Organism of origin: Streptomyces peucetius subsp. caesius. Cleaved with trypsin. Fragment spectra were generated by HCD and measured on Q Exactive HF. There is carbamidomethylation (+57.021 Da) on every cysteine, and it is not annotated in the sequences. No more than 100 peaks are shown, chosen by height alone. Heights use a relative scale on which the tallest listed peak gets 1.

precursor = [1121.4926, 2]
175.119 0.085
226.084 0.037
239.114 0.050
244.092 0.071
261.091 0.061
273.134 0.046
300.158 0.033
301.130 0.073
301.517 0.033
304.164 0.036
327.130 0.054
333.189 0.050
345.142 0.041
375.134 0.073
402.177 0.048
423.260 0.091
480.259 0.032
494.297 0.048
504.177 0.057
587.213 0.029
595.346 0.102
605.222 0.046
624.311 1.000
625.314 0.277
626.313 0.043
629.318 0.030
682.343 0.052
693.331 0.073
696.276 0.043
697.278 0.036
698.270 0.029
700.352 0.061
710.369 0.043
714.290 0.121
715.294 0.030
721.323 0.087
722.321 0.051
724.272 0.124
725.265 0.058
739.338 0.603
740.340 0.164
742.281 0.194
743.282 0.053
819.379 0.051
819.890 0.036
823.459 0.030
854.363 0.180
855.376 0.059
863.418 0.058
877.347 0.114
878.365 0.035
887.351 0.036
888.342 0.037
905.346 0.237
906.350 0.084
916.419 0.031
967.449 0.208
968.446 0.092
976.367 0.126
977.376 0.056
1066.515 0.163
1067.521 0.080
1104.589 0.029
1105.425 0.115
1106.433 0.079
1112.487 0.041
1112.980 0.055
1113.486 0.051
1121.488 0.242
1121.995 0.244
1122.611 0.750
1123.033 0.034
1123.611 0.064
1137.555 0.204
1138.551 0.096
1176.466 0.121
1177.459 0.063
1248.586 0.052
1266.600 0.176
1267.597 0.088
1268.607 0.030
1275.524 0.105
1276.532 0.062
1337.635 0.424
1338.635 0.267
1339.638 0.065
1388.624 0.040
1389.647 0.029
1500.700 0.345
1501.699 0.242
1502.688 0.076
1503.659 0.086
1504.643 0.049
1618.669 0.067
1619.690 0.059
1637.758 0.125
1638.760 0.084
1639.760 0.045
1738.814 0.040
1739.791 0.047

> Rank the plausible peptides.
MENETHYAEAVIDN(deam)GSFGTR
Estimated confidence: secure
Next best: none

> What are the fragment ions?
[(624.311, "y6"), (739.338, "y7"), (1337.635, "y13"), (1500.700, "y14"), (625.314, "y6 13C"), (1338.635, "y13 13C"), (1121.995, "parent^2+ 13C"), (1501.699, "y14 13C"), (1121.488, "parent^2+"), (905.346, "b7"), (967.449, "y9"), (1137.555, "y11"), (742.281, "b6"), (854.363, "y8"), (1266.600, "y12"), (740.340, "y7 13C"), (1066.515, "y10"), (1637.758, "y15"), (724.272, "b6-H2O"), (714.290, "a6"), (1176.466, "b10"), (1105.425, "b9"), (877.347, "a7"), (1275.524, "b11"), (1138.551, "y11 13C"), (968.446, "y9 13C"), (1267.597, "y12 13C"), (721.323, "y7-H2O"), (175.119, "y1"), (906.350, "b7 13C"), (1638.760, "y15 13C"), (1067.521, "y10 13C"), (1106.433, "b9 13C"), (301.130, "int(HY)"), (375.134, "b3"), (244.092, "int(EN)"), (1618.669, "b14"), (1339.638, "y13 13C2"), (1177.459, "b10 13C"), (1276.532, "b11 13C"), (261.091, "b2"), (504.177, "b4"), (1112.980, "parent-H2O^2+ 13C"), (327.130, "int(NET-H2O)"), (743.282, "b6 13C"), (1248.586, "y12-H2O"), (1113.486, "parent-H2O^2+ 13C2"), (819.379, "y15^2+"), (722.321, "y7-H2O 13C"), (239.114, "int(TH)"), (333.189, "y3"), (402.177, "int(THY)"), (605.222, "b5"), (273.134, "int(HY-CO)"), (1639.760, "y15 13C2"), (626.313, "y6 13C2"), (1112.487, "parent-H2O^2+"), (345.142, "int(NET)"), (1738.814, "y16"), (1388.624, "b12"), (226.084, "int(EN-H2O)"), (300.158, "int(EAV)"), (480.259, "y4"), (715.294, "a6 13C"), (1268.607, "y12 13C2"), (587.213, "b5-H2O")]